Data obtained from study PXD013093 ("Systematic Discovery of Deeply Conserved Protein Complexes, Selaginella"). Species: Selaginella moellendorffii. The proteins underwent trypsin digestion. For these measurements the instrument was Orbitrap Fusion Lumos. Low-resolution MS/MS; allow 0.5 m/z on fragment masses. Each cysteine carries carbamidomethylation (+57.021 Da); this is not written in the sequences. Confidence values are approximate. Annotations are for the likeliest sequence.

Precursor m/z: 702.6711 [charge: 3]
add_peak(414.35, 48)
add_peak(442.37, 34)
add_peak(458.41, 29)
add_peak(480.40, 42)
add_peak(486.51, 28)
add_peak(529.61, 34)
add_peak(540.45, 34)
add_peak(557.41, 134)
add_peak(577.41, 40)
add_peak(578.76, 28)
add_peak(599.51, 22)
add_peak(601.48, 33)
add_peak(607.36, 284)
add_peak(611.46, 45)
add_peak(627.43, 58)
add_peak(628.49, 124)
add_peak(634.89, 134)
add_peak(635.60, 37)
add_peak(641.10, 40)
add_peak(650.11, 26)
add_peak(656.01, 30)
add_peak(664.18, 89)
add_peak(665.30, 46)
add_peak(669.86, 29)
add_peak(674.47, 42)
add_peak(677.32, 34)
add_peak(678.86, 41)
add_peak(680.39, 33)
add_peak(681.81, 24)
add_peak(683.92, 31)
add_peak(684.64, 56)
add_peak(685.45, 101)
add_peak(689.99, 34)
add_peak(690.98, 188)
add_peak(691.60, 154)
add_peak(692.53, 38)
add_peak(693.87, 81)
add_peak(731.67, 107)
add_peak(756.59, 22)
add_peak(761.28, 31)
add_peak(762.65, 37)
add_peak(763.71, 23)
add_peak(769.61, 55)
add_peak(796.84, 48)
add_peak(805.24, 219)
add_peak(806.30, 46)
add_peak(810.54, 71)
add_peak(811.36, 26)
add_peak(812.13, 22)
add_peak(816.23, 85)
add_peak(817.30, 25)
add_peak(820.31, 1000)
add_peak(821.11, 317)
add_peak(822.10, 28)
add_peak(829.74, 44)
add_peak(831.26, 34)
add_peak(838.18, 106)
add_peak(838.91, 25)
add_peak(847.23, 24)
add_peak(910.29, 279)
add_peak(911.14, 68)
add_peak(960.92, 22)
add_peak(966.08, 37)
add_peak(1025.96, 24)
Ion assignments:
414.35	y4
577.41	y5
691.60	y6
731.67	y13 2+
805.24	y14 2+
910.29	y16 2+
607.36	y16 3+
664.18	b12-H2O 2+
838.18	b15-H2O 2+
692.53	y6 iso1
Assignment: EGTPIFDANRNEANYAPAR (confidence 98%)
Modifications: none; Molecular formula: C90H136N28O31; Monoisotopic mass: 2104.9926 Da; Mass error: -0.5 ppm; Matched intensity: 27%; Cleavages seen: 6 of 18; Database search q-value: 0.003; Measured neutral mass: 2104.991 Da; Order taken from the database: E1-T3, P4-I5, D7-A13, A16-R19